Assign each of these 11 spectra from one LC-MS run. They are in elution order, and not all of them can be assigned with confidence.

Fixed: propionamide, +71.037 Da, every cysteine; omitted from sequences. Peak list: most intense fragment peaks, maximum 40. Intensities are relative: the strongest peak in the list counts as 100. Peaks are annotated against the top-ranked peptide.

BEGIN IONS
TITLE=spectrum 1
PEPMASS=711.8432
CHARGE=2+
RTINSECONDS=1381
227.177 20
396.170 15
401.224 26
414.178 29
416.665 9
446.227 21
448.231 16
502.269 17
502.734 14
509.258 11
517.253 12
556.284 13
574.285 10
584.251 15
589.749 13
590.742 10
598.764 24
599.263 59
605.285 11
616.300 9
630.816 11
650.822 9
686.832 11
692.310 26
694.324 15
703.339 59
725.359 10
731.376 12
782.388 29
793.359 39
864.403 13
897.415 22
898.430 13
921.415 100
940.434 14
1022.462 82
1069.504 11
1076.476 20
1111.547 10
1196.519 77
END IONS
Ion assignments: 605.285: y5, 692.310: y6 +S, 793.359: y7 +T, 864.403: y8 +A, 921.415: y9 +G, 1022.462: y10 +T, 1196.519: y11 +C, 598.764: y11^2+, 227.177: b2 +II, 401.224: b3 +C, 502.269: b4 +T, 731.376: b7 +GAT, 1076.476: b10 +SEE, 502.734: y10-H2O^2+, 589.749: y11-H2O^2+, 703.339: prec-NH3^2+
Best hit: IICTGATSEEEAK
Conf.: 99%
Taxon: Homo sapiens
Measured neutral mass: 1421.672 Da
Order not shown by the fragments: E11-K13

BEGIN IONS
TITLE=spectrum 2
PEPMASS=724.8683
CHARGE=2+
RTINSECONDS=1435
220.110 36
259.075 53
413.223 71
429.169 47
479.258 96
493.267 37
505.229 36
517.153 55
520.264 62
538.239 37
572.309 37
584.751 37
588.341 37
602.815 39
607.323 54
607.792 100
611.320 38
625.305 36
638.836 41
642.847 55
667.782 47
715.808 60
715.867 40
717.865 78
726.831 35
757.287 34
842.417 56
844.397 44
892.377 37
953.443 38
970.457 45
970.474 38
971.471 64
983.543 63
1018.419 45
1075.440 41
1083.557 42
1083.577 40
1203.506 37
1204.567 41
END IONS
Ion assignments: 842.417: y7, 970.474: y8 +Q, 1083.557: y9 +I, 479.258: b4, 607.323: b5 +Q, 953.443: y8-NH3, 715.867: prec-H2O^2+
Best hit: DLHIQSHISENR
Conf.: 90%
Taxon: Homo sapiens
Measured neutral mass: 1447.722 Da
Order not shown by the fragments: D1-H3, S6-R12

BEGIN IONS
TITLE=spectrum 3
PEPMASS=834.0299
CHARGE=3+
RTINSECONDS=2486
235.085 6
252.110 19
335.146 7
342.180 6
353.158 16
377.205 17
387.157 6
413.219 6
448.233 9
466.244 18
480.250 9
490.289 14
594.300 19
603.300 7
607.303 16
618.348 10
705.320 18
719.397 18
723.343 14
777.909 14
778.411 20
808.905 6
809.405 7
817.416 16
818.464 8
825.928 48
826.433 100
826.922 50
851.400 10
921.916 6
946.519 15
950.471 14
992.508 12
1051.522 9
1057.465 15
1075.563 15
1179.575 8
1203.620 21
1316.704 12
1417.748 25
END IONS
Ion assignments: 466.244: y3 +YQR, 603.300: y4 +H, 607.303: y10^2+, 921.916: y17^2+, 1057.465: y19^2+ +PC, 448.233: y3-H2O
Best hit: AEGEPCGDEGAEAPVEGDIHYQR
Conf.: 60%
Measured neutral mass: 2499.068 Da
Another precursor seems to contribute: NHTLQEQVTQLTEK, 2+, precursor 834.93. Ions: 252.110: b2, 353.158: b3, 377.205: y3, 490.289: y4, 594.300: b5, 618.348: y5, 719.397: y6, 723.343: b6, 818.464: y7, 851.400: b7, 946.519: y8, 950.471: b8, 1051.522: b9, 1075.563: y9, 1179.575: b10, 1203.620: y10, 1316.704: y11, 1417.748: y12

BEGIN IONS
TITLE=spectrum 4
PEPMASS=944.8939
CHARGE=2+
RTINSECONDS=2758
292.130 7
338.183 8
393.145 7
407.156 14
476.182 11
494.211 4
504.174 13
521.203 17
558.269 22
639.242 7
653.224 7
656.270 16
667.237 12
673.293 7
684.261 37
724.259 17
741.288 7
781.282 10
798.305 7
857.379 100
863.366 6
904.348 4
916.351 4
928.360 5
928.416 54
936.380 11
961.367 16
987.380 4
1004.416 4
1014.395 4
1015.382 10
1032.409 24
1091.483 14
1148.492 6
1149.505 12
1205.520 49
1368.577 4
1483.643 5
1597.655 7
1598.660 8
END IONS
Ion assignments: 338.183: y2 +YR, 558.269: y4 +GY, 673.293: y5 +D, 857.379: y7 +PS, 928.416: y8 +A, 1091.483: y9 +Y, 1148.492: y10 +G, 1205.520: y11 +G, 1368.577: y12 +Y, 1597.655: y14 +DN, 863.366: y15^2+ +Q, 292.130: b2 +YQ, 407.156: b3 +D, 521.203: b4 +N, 684.261: b5 +Y, 741.288: b6 +G, 798.305: b7 +G, 961.367: b8 +Y, 1032.409: b9 +A, 656.270: y5-NH3, 504.174: b4-NH3, 667.237: b5-NH3, 724.259: b6-NH3, 781.282: b7-NH3, 1014.395: b9-H2O, 1015.382: b9-NH3, 1004.416: a9, 936.380: prec-NH3^2+, 1598.660: y14 13C
Best hit: YQDNYGGYAPSDGYYR
Conf.: 99%
Taxon: Homo sapiens
Measured neutral mass: 1887.773 Da
Order not shown by the fragments: P10-S11, G13-Y14, Y15-R16

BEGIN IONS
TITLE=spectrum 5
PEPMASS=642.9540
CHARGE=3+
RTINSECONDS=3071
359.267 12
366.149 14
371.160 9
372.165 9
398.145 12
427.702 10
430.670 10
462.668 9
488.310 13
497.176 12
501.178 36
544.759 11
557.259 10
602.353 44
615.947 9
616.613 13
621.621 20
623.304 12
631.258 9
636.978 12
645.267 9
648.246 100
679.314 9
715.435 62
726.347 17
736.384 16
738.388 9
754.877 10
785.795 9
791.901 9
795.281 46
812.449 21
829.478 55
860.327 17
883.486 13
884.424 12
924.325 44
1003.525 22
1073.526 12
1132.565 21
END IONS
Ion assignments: 359.267: y3 +LVK, 488.310: y4 +E, 602.353: y5 +N, 715.435: y6 +L, 829.478: y7 +N, 1003.525: y8 +C, 1132.565: y9 +E, 501.178: b4, 648.246: b5 +F, 795.281: b6 +M[+15.9949], 398.145: b6^2+, 924.325: b7 +E, 462.668: b7^2+, 812.449: y7-NH3, 860.327: b7-CH4SO, 621.621: prec-CH4SO^3+
Best hit: HM[+15.9949]SEFM[+15.9949]ECNLNELVK
Conf.: 99%
Taxon: Homo sapiens
Measured neutral mass: 1925.840 Da
Order not shown by the fragments: H1-E4, L13-K15

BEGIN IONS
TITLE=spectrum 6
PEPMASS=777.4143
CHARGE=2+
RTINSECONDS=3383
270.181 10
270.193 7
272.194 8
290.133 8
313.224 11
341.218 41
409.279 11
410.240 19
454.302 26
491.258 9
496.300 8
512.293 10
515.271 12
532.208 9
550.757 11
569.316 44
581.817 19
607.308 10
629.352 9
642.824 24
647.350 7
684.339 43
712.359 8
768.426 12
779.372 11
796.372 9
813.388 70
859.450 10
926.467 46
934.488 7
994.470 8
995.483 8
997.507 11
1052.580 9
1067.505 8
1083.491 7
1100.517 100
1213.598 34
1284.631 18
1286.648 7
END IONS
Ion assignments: 512.293: y4, 569.316: y5 +G, 684.339: y6 +D, 813.388: y7 +E, 926.467: y8 +I, 1100.517: y9 +C, 550.757: y9^2+, 1213.598: y10 +L, 607.308: y10^2+, 1284.631: y11 +A, 642.824: y11^2+, 270.181: b3 +GVI, 341.218: b4 +A, 454.302: b5 +L, 1083.491: y9-NH3, 313.224: a4, 532.208: internal CIED
Best hit: GVIALCIEDGSIHR
Conf.: 99%
Taxon: Homo sapiens
Measured neutral mass: 1552.814 Da
Order not shown by the fragments: G1-I3, S11-R14

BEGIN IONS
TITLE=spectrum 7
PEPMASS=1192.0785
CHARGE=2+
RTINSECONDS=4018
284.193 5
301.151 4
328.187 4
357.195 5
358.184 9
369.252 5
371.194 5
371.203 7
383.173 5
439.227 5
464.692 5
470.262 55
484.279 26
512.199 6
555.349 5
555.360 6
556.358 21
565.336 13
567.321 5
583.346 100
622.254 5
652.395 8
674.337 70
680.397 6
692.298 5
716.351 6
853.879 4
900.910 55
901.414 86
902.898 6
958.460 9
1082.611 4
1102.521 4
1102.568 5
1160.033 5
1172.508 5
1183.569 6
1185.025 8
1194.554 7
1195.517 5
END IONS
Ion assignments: 674.337: y6, 900.910: y16^2+, 470.262: b5, 583.346: b6 +L, 680.397: b7 +P, 1102.521: y10-NH3, 565.336: b6-H2O, 555.349: a6, 1183.569: prec-NH3^2+, 328.187: internal IVD, 901.414: y16^2+ 13C
Best hit: AIVDALPPPCESACTVPTDVDK
Conf.: 60%
Measured neutral mass: 2382.142 Da

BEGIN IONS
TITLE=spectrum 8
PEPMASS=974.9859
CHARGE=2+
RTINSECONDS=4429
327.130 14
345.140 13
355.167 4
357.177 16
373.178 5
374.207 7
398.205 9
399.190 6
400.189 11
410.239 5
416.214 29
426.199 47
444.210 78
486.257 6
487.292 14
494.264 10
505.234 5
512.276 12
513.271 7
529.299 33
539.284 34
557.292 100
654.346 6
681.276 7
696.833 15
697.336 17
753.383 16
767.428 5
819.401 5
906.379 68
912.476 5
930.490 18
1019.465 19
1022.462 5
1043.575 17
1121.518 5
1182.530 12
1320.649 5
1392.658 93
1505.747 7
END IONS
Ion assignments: 681.276: y5, 906.379: y7 +PQ, 1019.465: y8 +I, 1182.530: y9 +Y, 1392.658: y11 +PL, 696.833: y11^2+, 1505.747: y12 +I, 753.383: y12^2+, 345.140: b4, 444.210: b5 +V, 557.292: b6 +I, 654.346: b7 +P, 767.428: b8 +L, 930.490: b9 +Y, 1043.575: b10 +I, 327.130: b4-H2O, 426.199: b5-H2O, 539.284: b6-H2O, 912.476: b9-H2O, 416.214: a5, 529.299: a6, 374.207: internal PLY, 487.292: internal IPLY, 697.336: y11^2+ 13C
Best hit: AGDTVIPLYIPQCGECK
Conf.: 99%
Taxon: Homo sapiens
Measured neutral mass: 1947.957 Da
Order not shown by the fragments: A1-T4, P11-Q12, C13-K17

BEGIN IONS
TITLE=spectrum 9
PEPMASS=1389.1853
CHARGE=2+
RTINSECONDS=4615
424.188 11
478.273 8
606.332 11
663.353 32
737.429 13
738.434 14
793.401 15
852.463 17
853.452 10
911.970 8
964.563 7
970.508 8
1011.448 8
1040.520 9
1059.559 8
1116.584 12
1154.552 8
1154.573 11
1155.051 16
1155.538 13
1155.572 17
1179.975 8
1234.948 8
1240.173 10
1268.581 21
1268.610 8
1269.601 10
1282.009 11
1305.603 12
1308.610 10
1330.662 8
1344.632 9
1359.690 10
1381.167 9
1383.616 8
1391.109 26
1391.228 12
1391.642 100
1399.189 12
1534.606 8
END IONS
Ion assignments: 478.273: y4, 606.332: y5 +Q, 663.353: y6 +G, 1059.559: y10, 1116.584: y11 +G, 1154.552: y22^2+, 1268.610: y24^2+ +VE, 737.429: b7, 852.463: b8 +D, 1040.520: b10 +TS, 1155.051: y22^2+ 13C
Best hit: LQVEPAVDTSGVQCYGPGIEGQGVFR
Conf.: 90%
Taxon: Homo sapiens
Measured neutral mass: 2776.356 Da
Order not shown by the fragments: L1-Q2, V3-E4, P5-V7, T9-S10, G11-Y15, P17-E20, G23-R26

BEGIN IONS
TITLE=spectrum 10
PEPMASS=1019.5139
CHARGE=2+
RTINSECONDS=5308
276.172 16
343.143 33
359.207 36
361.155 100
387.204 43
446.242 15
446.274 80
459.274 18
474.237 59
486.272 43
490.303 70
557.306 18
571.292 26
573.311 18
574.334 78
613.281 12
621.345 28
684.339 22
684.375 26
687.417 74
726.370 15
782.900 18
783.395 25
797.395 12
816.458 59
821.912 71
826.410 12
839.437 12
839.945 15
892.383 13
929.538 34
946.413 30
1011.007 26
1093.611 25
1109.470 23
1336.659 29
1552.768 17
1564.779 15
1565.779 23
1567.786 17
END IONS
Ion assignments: 490.303: y4, 621.345: y5 +M, 1564.779: y13, 782.900: y13^2+, 839.437: y14^2+ +L, 361.155: b3 +CSV, 474.237: b4 +L, 571.292: b5 +P, 684.375: b6 +L, 343.143: b3-H2O, 446.242: a4, 1011.007: prec-NH3^2+, 783.395: y13^2+ 13C, 839.945: y14^2+ 13C, 1565.779: y13 13C
Best hit: CSVLPLSQNQEFMPFVK
Conf.: 90%
Taxon: Homo sapiens
Measured neutral mass: 2037.013 Da
Order not shown by the fragments: C1-V3, S7-F12, P14-K17

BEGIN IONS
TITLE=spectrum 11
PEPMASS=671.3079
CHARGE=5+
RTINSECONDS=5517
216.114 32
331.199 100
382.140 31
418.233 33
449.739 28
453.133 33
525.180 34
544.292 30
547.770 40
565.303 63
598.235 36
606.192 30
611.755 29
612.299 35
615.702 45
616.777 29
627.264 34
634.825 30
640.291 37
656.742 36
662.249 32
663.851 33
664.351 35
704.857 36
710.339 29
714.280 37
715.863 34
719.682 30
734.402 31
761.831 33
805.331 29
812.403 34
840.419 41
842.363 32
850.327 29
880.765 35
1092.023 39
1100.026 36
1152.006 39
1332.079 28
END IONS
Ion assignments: 331.199: y3 +PSK, 418.233: y4 +S, 565.303: y5 +F
Best hit: SPCYGYQWVSEEHEEAHHTAYLVFSPSK
Conf.: 60%
Measured neutral mass: 3351.503 Da

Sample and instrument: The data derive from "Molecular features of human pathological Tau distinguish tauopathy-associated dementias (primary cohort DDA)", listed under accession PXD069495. The material is from Homo sapiens. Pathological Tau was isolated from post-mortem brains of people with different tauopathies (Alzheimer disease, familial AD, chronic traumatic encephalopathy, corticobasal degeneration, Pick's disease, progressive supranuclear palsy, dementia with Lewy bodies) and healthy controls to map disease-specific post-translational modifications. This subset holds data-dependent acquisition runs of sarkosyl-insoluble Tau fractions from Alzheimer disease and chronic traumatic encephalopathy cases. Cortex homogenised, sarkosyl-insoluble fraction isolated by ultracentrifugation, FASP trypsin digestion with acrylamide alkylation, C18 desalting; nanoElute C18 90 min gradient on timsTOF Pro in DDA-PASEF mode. Sample details: material: cerebral cortex; clinical group: chronic traumatic encephalopathy; extract: sarkosyl-insoluble fraction. Proteolysis was carried out with trypsin. Recorded on timsTOF Pro.